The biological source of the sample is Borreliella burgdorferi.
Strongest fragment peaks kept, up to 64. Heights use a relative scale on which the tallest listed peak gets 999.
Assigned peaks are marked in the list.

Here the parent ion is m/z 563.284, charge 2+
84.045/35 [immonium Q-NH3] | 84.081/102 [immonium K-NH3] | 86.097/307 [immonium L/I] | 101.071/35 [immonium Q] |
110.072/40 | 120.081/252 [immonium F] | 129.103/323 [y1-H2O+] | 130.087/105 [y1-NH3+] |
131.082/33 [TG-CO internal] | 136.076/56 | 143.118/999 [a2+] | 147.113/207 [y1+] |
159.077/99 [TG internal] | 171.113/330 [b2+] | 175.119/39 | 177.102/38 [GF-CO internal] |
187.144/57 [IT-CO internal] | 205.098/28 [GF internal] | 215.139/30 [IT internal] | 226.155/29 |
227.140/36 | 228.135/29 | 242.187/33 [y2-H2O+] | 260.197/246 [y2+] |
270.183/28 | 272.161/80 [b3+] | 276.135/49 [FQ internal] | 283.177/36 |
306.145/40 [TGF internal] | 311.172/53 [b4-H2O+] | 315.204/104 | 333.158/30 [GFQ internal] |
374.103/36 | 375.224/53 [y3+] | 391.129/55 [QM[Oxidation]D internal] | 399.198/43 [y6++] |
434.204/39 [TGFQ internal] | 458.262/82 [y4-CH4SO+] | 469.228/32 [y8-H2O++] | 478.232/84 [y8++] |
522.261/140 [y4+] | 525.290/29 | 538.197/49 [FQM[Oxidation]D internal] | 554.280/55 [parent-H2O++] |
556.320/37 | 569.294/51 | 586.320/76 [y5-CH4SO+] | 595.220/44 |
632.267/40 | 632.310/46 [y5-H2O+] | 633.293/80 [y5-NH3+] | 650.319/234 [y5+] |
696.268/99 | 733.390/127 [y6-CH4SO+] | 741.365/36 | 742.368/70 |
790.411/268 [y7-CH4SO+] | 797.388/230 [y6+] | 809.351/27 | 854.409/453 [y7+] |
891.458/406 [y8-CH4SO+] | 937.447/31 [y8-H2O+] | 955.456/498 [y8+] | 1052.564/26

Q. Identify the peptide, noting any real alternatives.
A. GITGFQM[Oxidation]DIK, 0.99

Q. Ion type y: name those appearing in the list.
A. y1, y2, y3, y4, y5, y6, y7 and y8.

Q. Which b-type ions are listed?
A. b2 and b3.

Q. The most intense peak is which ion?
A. Peak m/z 143.118 -> a2+: the first 2 residues (GI), charge 1+, minus CO.

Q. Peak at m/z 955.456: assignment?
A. What appears at m/z 955.456 is y8+, namely the last 8 residues (TGFQMDIK), charge 1+.